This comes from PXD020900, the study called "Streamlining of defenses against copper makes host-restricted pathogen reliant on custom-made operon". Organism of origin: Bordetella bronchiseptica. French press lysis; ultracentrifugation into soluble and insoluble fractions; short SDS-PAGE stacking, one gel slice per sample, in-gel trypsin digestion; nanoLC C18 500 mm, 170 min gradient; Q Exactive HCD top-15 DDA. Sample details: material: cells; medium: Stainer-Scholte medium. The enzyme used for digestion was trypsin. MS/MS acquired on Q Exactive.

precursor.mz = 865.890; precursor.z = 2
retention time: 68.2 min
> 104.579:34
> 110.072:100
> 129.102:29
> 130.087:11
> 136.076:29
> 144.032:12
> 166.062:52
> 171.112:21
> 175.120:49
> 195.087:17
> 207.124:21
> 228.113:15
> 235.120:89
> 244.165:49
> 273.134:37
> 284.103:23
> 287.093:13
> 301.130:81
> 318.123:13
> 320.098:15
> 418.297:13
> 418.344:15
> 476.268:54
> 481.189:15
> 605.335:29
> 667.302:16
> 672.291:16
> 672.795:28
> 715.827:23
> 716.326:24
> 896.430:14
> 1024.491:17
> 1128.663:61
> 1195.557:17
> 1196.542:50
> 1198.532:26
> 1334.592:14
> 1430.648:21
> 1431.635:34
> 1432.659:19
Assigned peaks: 175.120 [y1 +R] | 476.268 [y4 +AMV] | 896.430 [y8] | 1024.491 [y9 +Q] | 1196.542 [y11 +GD] | 667.302 [y12++ +H] | 1430.648 [y13 +P] | 715.827 [y13++] | 301.130 [b2 +YH] | 273.134 [a2] | 195.087 [internal HG] | 207.124 [internal HP-CO] | 235.120 [internal HP] | 110.072 [imm H] | 136.076 [imm Y] | 716.326 [y13++ isotope]
Candidate: YHPHGDQAAYDAMVR (confidence 99%)
Modified residues: none
Chemical formula: C75H107N23O23S
Calculated mass: 1729.7631 Da
Explained intensity: 53%
Protein match: DNA topoisomerase 4 subunit A (parC, A0ABR4RCH6)
Residues: 87-101
Protein's organism: Bordetella bronchiseptica
Neutral mass: 1729.765 Da